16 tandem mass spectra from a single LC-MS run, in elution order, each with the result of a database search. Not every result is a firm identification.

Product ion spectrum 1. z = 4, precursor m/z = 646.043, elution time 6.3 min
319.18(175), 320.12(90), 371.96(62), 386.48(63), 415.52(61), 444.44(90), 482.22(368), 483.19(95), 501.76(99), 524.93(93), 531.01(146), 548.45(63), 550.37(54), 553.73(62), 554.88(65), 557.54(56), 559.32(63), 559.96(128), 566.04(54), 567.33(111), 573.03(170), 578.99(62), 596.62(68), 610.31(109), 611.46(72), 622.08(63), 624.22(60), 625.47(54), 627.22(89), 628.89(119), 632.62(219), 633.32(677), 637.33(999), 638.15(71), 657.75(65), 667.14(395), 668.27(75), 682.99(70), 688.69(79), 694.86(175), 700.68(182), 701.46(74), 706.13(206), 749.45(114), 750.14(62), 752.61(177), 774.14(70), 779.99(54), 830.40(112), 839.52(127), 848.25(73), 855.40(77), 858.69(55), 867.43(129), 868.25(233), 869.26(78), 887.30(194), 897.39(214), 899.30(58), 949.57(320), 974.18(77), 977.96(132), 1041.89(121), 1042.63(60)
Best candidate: [TMT6plex]-QSSYGQHGSGSSQSSGYGQYGSR
Certainty: fairly confident
Mods: a TMT 6/10/11-plex tag on the N-terminus
Fragment assignments: y3 319.18, y8^2 444.44, y4 482.22, y4 iso1 483.19, y5 610.31, y6 667.14, y6 iso1 668.27, y7 830.40, b16-H2O^2 867.43, y8 887.30

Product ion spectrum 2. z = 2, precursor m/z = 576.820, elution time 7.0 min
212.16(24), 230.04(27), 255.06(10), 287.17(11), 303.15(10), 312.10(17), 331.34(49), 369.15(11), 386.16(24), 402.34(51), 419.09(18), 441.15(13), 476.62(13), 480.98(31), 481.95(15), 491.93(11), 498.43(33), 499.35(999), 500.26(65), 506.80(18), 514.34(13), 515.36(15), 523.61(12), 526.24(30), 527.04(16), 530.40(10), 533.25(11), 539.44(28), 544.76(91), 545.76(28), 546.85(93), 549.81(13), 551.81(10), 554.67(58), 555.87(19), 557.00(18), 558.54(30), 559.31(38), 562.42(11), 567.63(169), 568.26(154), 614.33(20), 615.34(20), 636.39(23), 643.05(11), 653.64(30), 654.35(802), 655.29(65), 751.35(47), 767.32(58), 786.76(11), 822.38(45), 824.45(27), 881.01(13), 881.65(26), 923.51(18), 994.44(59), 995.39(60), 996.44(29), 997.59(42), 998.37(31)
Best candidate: [TMT6plex]-TAHDIGGPR
Certainty: confident
Mods: a TMT 6/10/11-plex tag on the N-terminus
Fragment assignments: b1 331.34, y4 386.16, b2 402.34, y5 499.35, y5 iso1 500.26, b3 539.44, prec-H2O^2 567.63, b4-H2O 636.39, b4 654.35, b4 iso1 655.29, y7 751.35, b5 767.32, y8 822.38, b6 824.45, b7 881.65

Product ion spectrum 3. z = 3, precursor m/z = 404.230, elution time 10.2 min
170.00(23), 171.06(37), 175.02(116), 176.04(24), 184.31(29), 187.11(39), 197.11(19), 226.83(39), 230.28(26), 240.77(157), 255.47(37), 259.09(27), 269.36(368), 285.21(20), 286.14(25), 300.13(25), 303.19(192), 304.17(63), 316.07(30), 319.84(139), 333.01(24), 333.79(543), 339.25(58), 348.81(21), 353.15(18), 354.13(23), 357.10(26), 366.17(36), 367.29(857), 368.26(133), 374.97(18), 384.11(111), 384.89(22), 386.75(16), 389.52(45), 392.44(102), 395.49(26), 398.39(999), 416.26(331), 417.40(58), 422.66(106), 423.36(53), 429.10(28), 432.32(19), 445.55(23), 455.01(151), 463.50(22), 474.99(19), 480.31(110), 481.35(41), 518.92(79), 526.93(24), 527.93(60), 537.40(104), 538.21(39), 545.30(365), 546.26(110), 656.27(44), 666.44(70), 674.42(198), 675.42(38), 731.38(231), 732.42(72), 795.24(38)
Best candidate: [TMT6plex]-HLGEELQR
Certainty: confident
Mods: a TMT 6/10/11-plex tag on the N-terminus
Fragment assignments: y1 175.02, b2^2 240.77, b3^2 269.36, y2-H2O 285.21, y2-NH3 286.14, y2 303.19, b4^2 333.79, a1 339.25, y6^2 366.17, b1 367.29, b1 iso1 368.26, y3 416.26, y3 iso1 417.40, y7^2 422.66, b6^2 455.01, b2 480.31, b2 iso1 481.35, b7^2 518.92, b3 537.40, b3 iso1 538.21, y4 545.30, y4 iso1 546.26, b4 666.44, y5 674.42, y5 iso1 675.42, y6 731.38, y6 iso1 732.42

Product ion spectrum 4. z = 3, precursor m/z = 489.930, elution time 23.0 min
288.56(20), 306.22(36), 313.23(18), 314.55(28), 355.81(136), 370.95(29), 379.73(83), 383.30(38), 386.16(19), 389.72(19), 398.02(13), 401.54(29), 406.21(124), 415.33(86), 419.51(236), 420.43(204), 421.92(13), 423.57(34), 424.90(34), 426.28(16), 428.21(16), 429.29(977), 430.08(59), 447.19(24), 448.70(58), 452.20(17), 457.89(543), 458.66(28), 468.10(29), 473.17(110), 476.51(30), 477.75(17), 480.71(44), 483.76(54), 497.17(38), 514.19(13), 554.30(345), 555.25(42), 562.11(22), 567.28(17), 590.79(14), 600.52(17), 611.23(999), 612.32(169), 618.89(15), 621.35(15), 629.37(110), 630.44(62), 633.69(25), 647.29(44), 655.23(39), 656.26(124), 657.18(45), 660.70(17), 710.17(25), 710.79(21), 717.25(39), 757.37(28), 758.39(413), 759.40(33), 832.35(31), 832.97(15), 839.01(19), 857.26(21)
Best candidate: [TMT6plex]-GC[Carbamidomethyl]PRGRGGHGAR as its M+1 isotope
Certainty: tentative
Runners-up: [TMT6plex]-QPVGFVSFDSR [doubtful]
Fragment assignments, assuming the first: y7^2 355.81, b2-H2O 429.29, b2 447.19, y5 497.17, y6 554.30, y6 iso1 555.25, b10^2 611.23, b5 757.37

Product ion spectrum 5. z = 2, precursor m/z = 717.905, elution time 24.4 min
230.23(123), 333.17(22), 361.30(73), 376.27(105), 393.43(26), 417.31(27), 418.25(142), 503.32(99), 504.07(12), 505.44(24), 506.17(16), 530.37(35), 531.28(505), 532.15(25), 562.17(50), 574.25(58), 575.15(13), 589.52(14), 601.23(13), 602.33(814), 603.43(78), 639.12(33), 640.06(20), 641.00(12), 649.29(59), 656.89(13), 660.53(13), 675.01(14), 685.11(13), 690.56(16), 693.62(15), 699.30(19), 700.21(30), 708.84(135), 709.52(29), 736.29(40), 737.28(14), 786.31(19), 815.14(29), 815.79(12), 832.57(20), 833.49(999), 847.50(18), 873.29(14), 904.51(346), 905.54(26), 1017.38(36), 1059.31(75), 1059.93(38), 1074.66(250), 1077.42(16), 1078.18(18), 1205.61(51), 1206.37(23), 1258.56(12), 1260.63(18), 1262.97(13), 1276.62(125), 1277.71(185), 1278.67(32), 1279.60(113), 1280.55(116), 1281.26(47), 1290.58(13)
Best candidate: [TMT6plex]-MGLAPSSGEK[TMT6plex]
Certainty: confident
Mods: a TMT 6/10/11-plex tag on the N-terminus and a TMT 6/10/11-plex tag on K10
Fragment assignments: a1 333.17, b1 361.30, y1 376.27, y6^2 417.31, b2 418.25, a3 503.32, y2 505.44, b3 531.28, b3 iso1 532.15, y3 562.17, a4 574.25, b4 602.33, b4 iso1 603.43, y4 649.29, prec-H2O^2 708.84, y5 736.29, y5 iso1 737.28, y6 833.49, y7 904.51, y7 iso1 905.54, y8 1017.38, y9 1074.66

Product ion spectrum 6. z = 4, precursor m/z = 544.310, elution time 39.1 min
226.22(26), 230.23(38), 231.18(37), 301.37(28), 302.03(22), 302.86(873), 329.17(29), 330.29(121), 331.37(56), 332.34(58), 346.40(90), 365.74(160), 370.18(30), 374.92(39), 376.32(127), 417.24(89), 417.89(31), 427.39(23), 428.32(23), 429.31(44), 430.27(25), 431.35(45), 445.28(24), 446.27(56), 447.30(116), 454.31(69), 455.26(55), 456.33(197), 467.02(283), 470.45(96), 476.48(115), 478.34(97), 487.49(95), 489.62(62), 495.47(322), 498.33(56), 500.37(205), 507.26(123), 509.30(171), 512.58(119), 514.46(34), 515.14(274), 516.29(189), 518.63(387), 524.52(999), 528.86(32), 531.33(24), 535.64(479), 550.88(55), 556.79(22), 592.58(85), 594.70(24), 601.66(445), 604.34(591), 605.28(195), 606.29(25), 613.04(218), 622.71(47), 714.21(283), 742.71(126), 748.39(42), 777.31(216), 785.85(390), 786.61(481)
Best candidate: [TMT6plex]-GPGVGVHVPATPQGSPMK[TMT6plex]
Certainty: confident
Mods: a TMT 6/10/11-plex tag on the N-terminus and a TMT 6/10/11-plex tag on K18
Fragment assignments: y3^2 302.86, y4^2 346.40, y1 376.32, b7^2 417.24, b8^2 467.02, y7^2 487.49, y2 507.26, b9^2 515.14, b10^2 550.88, b11^2 601.66, y3 604.34, y3 iso1 605.28, b13^2 714.21, b14^2 742.71, y5 748.39, b15^2 785.85

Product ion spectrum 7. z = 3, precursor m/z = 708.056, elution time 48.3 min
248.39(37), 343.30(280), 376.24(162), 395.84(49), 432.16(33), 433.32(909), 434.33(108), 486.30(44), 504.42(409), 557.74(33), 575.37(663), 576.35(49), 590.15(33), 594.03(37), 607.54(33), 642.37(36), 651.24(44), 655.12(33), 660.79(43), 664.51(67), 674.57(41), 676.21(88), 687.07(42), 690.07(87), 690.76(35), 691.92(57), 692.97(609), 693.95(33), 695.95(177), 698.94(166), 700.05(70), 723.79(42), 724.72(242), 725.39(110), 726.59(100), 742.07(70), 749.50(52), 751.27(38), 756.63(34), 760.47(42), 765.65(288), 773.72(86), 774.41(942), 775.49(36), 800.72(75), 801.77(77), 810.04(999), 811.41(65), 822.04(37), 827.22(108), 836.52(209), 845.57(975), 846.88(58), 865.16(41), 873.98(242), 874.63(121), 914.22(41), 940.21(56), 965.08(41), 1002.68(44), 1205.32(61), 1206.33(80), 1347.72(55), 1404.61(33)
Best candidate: [TMT6plex]-LPSAQTSNGTDFVAAGK[TMT6plex]
Certainty: confident
Mods: a TMT 6/10/11-plex tag on the N-terminus and a TMT 6/10/11-plex tag on K17
Fragment assignments: b1 343.30, y1 376.24, y2 433.32, y2 iso1 434.33, y3-H2O 486.30, y3 504.42, y4 575.37, y4 iso1 576.35, b10^2 594.03, b11-H2O^2 642.37, y5 674.57, y12-H2O^2 690.07, y12^2 698.94, b12^2 724.72, b13-H2O^2 765.65, b13^2 774.41, b14^2 810.04, b15-H2O^2 836.52, b15^2 845.57, b16-H2O^2 865.16, b16^2 873.98

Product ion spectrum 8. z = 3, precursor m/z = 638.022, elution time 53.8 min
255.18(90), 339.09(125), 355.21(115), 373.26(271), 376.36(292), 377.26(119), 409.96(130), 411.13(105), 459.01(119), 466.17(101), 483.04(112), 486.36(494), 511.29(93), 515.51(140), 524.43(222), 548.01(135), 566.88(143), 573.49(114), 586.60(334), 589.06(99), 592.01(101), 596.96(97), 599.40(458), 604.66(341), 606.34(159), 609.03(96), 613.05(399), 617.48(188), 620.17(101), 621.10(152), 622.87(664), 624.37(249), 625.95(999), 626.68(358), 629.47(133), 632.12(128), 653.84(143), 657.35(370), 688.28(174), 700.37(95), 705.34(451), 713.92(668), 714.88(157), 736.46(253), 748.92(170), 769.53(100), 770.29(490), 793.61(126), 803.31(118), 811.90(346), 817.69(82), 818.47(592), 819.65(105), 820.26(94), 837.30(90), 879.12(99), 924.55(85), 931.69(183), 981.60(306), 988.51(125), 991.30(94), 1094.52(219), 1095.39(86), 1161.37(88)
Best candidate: [TMT6plex]-SC[Carbamidomethyl]EVIIGSTHILTPR
Certainty: confident
Mods: a TMT 6/10/11-plex tag on the N-terminus and carbamidomethylation on C2
Fragment assignments: y2-NH3 255.18, y3-H2O 355.21, y3 373.26, y4 486.36, y10^2 548.01, b9^2 589.06, y5 599.40, y11^2 604.66, b3 606.34, prec-H2O^3 632.12, y12^2 653.84, b10^2 657.35, b4 705.34, b11^2 713.92, y6 736.46, b12^2 770.29, b5 818.47, b5 iso1 819.65, y8 924.55, b6 931.69, y9 981.60, b7 988.51, y10 1094.52, y10 iso1 1095.39

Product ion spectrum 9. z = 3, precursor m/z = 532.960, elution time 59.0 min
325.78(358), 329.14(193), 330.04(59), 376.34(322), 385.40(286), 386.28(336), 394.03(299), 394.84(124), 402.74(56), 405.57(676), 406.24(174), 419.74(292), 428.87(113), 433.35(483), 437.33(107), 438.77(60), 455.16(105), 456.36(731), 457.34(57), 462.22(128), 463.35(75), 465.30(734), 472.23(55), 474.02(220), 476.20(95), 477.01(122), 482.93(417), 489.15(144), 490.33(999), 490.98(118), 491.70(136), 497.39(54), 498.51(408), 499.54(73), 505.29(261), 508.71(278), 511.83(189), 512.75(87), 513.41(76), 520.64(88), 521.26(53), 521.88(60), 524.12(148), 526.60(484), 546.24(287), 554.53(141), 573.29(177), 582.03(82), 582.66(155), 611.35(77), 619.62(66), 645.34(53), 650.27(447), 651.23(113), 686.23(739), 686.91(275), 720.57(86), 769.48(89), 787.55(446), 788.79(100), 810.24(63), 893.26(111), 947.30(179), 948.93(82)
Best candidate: [TMT6plex]-VPFITC[Carbamidomethyl]C[Carbamidomethyl]GGK[TMT6plex]
Certainty: confident
Mods: a TMT 6/10/11-plex tag on the N-terminus, carbamidomethylation on C6, carbamidomethylation on C7 and a TMT 6/10/11-plex tag on K10
Fragment assignments: y4^2 325.78, b1 329.14, y1 376.34, b5-H2O^2 385.40, y5^2 405.57, y2 433.35, y6^2 456.36, b6-H2O^2 465.30, y3-H2O 472.23, y3 490.33, b7^2 554.53, b3 573.29, b9^2 611.35, y4 650.27, y4 iso1 651.23, b5 787.55, y5 810.24

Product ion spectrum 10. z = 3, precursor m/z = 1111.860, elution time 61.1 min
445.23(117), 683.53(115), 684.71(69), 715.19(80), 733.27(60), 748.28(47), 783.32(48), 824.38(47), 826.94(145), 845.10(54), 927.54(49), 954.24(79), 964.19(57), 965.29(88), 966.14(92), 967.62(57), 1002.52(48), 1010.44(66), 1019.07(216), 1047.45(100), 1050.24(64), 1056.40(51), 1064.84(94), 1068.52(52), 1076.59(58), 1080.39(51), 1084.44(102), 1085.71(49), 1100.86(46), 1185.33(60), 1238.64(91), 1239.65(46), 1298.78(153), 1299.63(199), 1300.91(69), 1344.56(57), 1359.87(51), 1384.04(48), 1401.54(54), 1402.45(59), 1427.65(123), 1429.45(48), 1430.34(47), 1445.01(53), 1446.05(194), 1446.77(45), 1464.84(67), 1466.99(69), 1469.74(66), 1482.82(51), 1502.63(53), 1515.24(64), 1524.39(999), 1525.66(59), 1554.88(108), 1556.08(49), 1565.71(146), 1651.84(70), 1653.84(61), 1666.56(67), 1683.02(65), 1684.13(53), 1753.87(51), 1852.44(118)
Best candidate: [TMT6plex]-TNPPGQSVSANTVAESHEGEFGC[Carbamidomethyl]TLMDLR
Certainty: confident
Mods: a TMT 6/10/11-plex tag on the N-terminus and carbamidomethylation on C23
Fragment assignments: b2 445.23, y6 748.28, b6 824.38, b17^2 954.24, y8 965.29, b8 1010.44, b19^2 1047.45, b21^2 1185.33, y11 1298.78, y12 1427.65, b13-H2O 1464.84, b13 1482.82, y14 1651.84, b15 1683.02, b15 iso1 1684.13

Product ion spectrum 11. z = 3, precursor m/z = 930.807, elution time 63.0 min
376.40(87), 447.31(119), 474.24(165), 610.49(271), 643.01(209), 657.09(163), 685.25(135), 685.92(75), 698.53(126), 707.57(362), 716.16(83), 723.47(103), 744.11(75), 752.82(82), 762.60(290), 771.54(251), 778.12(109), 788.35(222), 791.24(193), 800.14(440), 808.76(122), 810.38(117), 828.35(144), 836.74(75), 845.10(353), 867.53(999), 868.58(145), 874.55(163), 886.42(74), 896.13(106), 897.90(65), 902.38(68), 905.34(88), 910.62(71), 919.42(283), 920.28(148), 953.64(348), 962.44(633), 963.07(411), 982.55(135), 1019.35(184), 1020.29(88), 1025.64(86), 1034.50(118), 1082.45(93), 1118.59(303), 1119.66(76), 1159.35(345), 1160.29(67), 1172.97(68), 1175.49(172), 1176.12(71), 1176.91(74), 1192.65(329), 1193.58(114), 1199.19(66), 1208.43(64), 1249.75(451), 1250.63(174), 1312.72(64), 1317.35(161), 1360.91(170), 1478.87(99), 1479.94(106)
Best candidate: [TMT6plex]-EDGMEEVVGHTQGPLDGSLYAK[TMT6plex]
Certainty: confident
Mods: a TMT 6/10/11-plex tag on the N-terminus and a TMT 6/10/11-plex tag on K22
Fragment assignments: y1 376.40, y2 447.31, b2 474.24, y3 610.49, b10^2 657.09, b11-H2O^2 698.53, b11^2 707.57, y4 723.47, b12-H2O^2 762.60, b12^2 771.54, b13^2 800.14, y13^2 808.76, y5 810.38, y6 867.53, y6 iso1 868.58, y15^2 886.42, b15-H2O^2 896.13, b6-H2O 902.38, b15^2 905.34, b16-H2O^2 953.64, b16^2 962.44, y7 982.55, b7 1019.35, b7 iso1 1020.29, b18-H2O^2 1025.64, b18^2 1034.50, b8 1118.59, b8 iso1 1119.66, y20^2 1159.35, b20^2 1172.97, b9 1175.49, y9 1192.65, y9 iso1 1193.58, b21-H2O^2 1199.19, y10 1249.75, y10 iso1 1250.63, b10 1312.72, y12 1478.87, y12 iso1 1479.94

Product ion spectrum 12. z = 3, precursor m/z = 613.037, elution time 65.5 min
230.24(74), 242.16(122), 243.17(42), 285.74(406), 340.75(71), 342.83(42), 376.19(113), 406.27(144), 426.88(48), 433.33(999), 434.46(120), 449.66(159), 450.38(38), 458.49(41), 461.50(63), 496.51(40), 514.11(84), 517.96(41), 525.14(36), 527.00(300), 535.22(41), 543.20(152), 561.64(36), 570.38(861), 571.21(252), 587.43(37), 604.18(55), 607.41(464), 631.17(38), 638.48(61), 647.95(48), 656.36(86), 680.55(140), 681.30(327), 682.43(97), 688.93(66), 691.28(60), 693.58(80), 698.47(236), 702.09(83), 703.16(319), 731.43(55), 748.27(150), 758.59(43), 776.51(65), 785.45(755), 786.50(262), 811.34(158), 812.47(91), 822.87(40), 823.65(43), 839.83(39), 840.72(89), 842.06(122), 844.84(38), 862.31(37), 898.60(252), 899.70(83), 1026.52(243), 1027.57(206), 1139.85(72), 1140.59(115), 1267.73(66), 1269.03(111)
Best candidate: [TMT6plex]-IAELELQLQHGK[TMT6plex]
Certainty: confident
Mods: a TMT 6/10/11-plex tag on the N-terminus and a TMT 6/10/11-plex tag on K12
Fragment assignments: y3^2 285.74, y1 376.19, y5^2 406.27, y2 433.33, y2 iso1 434.46, b6^2 449.66, b7^2 514.11, y7^2 527.00, b3 543.20, y3 570.38, y3 iso1 571.21, prec-H2O^3 607.41, b4-H2O 638.48, y9^2 647.95, b4 656.36, y4-NH3 681.30, y4-NH3 iso1 682.43, y4 698.47, b10^2 703.16, b11^2 731.43, y11^2 748.27, b5 785.45, b5 iso1 786.50, y5 811.34, y5 iso1 812.47, b6 898.60, b6 iso1 899.70, b7 1026.52, b8 1139.85, b9 1267.73

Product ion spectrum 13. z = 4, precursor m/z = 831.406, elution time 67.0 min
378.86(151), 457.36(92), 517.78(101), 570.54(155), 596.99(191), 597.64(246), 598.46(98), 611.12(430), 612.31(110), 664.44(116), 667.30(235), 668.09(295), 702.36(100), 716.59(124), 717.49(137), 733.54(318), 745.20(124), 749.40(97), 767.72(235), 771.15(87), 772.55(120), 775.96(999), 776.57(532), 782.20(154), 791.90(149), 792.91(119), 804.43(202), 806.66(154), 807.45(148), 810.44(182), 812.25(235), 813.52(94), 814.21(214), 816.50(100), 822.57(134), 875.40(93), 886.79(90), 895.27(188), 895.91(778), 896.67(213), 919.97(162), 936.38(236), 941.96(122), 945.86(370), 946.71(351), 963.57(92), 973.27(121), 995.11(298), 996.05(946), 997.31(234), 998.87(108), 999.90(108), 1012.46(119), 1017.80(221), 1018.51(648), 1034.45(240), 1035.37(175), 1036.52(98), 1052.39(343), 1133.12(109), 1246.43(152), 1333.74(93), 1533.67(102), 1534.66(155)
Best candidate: [TMT6plex]-EPYNVSDWLVK[TMT6plex]PDSC[Carbamidomethyl]TNC[Carbamidomethyl]QGNQPR
Certainty: fairly confident
Mods: a TMT 6/10/11-plex tag on the N-terminus, a TMT 6/10/11-plex tag on K11, carbamidomethylation on C15 and carbamidomethylation on C18
Fragment assignments: b8^2 611.12, b4 733.54, y13^2 767.72, a5 804.43, b11^2 895.91, y14^2 945.86, y8 973.27, b7 1034.45, b7 iso1 1035.37, y16^2 1052.39, y19^2 1246.43, b9 1333.74, y13 1533.67

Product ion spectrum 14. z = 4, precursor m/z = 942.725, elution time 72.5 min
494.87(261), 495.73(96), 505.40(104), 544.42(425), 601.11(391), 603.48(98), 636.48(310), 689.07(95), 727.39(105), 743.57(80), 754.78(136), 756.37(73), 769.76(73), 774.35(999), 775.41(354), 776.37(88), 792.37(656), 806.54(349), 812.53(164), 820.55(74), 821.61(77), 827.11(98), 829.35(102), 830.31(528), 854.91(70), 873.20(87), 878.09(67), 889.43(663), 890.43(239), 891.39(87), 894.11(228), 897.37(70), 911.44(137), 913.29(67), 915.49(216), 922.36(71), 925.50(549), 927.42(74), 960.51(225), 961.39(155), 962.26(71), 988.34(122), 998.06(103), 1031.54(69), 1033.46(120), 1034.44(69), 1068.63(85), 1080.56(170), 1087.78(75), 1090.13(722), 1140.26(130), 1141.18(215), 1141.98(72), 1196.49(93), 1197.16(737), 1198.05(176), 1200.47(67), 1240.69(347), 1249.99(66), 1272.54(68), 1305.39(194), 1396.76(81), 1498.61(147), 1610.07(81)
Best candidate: [TMT6plex]-ATGSAQDGAVIAPSRPLGDALTLSEAEADPGDGLC[Carbamidomethyl]R
Certainty: fairly confident
Mods: a TMT 6/10/11-plex tag on the N-terminus and carbamidomethylation on C35
Fragment assignments: b9^2 494.87, y4 505.40, b10^2 544.42, b11^2 601.11, b12^2 636.48, y13^2 689.07, b6-H2O 727.39, y7-H2O 756.37, y7 774.35, y7 iso1 775.41, b15^2 806.54, b16^2 854.91, y8 889.43, y8 iso1 890.43, b17^2 911.44, y9 960.51, y9 iso1 961.39, b20^2 1033.46, b21-H2O^2 1080.56, b10 1087.78, b22^2 1140.26, b23^2 1196.49, y12-NH3 1272.54

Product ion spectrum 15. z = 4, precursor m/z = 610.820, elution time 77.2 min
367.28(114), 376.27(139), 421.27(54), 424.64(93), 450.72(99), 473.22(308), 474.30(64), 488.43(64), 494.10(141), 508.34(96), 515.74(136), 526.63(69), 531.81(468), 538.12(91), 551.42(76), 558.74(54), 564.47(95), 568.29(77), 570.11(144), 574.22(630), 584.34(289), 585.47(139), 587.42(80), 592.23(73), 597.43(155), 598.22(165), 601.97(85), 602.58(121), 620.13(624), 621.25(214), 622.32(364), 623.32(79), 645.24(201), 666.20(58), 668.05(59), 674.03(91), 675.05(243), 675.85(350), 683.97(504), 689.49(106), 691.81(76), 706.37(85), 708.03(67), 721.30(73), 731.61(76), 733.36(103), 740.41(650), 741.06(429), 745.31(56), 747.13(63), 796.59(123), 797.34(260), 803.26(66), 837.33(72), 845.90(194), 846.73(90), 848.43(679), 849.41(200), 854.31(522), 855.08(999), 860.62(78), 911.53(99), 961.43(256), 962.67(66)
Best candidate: [TMT6plex]-DQFLDILQAHGHDVNSFVR
Certainty: confident
Mods: a TMT 6/10/11-plex tag on the N-terminus
Fragment assignments: y3 421.27, b2 473.22, b2 iso1 474.30, y4 508.34, y9^2 515.74, y14^3 531.81, b13^3 574.22, y10^2 584.34, a3 592.23, y5 622.32, y5 iso1 623.32, y12^2 683.97, b10^2 706.37, y6 721.30, b4 733.36, y13^2 740.41, b5 848.43, b5 iso1 849.41, y15^2 854.31, b13^2 860.62, b6 961.43

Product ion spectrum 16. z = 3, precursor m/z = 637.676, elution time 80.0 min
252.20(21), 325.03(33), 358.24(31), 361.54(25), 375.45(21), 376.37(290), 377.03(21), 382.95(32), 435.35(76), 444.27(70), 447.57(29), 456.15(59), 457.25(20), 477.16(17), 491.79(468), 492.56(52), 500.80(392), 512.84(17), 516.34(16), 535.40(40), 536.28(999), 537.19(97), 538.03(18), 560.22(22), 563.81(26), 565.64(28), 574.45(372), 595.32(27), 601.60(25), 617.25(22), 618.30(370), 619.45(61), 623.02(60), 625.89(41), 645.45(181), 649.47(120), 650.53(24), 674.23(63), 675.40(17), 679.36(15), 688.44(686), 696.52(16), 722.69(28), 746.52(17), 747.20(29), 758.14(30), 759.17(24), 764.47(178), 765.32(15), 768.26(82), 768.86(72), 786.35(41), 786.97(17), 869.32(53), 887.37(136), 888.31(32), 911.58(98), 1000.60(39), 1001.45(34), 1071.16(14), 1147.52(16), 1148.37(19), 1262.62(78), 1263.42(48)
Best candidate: [TMT6plex]-C[Carbamidomethyl]EVPATLFDIC[Carbamidomethyl]K[TMT6plex]
Certainty: confident
Mods: a TMT 6/10/11-plex tag on the N-terminus, carbamidomethylation on C1, carbamidomethylation on C11 and a TMT 6/10/11-plex tag on K12
Fragment assignments: y1 376.37, y4^2 382.95, b6-H2O^2 435.35, b6^2 444.27, b7-H2O^2 491.79, b7^2 500.80, y2 536.28, y2 iso1 537.19, b8^2 574.45, b3 618.30, b3 iso1 619.45, y3 649.47, y3 iso1 650.53, b10^2 688.44, y4 764.47, y4 iso1 765.32, b11^2 or b5-H2O 768.26, b5 786.35, b6 887.37, b6 iso1 888.31, y5 911.58, b7 1000.60, b9 1262.62

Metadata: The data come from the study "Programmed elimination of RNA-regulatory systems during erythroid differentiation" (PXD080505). Organisms in this study: Homo sapiens and Mus musculus. Sorted reticulocytes lysed in urea, reduced/alkylated, chloroform-methanol precipitated, Trypsin/LysC digested, TMT labeled, pooled, basic pH reversed-phase fractionated (12 fractions), nanoLC on Accucore C18, Orbitrap Lumos/Ascend with FAIMS in SPS-MS3 mode. Sample conditions: material: sorted blood reticulocytes; method: TMT multiplexed, SPS-MS3 with FAIMS; fraction: BPRP fraction 09. The proteins underwent trypsin digestion. The data were collected using CID fragmentation. Fragment tolerance: 0.5 m/z.